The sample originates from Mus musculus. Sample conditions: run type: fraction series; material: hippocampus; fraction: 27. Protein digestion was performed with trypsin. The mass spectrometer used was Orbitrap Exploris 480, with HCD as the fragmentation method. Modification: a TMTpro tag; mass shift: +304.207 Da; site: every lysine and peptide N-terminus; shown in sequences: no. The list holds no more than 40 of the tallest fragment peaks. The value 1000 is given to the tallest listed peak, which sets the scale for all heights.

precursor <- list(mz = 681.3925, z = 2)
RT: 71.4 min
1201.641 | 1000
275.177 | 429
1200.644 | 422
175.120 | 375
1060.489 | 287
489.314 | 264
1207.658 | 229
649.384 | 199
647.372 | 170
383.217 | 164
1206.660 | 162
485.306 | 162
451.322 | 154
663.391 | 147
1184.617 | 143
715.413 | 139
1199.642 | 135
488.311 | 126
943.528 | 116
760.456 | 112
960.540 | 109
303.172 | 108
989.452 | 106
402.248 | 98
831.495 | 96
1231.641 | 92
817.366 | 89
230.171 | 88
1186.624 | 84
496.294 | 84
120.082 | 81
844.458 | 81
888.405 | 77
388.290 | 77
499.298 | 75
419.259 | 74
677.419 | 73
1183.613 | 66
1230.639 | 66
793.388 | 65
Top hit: NVELAEVQR
Match confidence: 99%
Formula: C52[13C]7H101N15[15N]2O19 | Calculated monoisotopic mass: 1360.7635 Da | Precursor neutral mass: 1360.770 Da | Order not fixed by the main ion series: V7-Q8
Annotation: y1 175.120; y3 402.248; b1 419.259; b3 647.372; y6 715.413; b4 760.456; b5 831.495; y7 844.458; y8 943.528; b6 960.540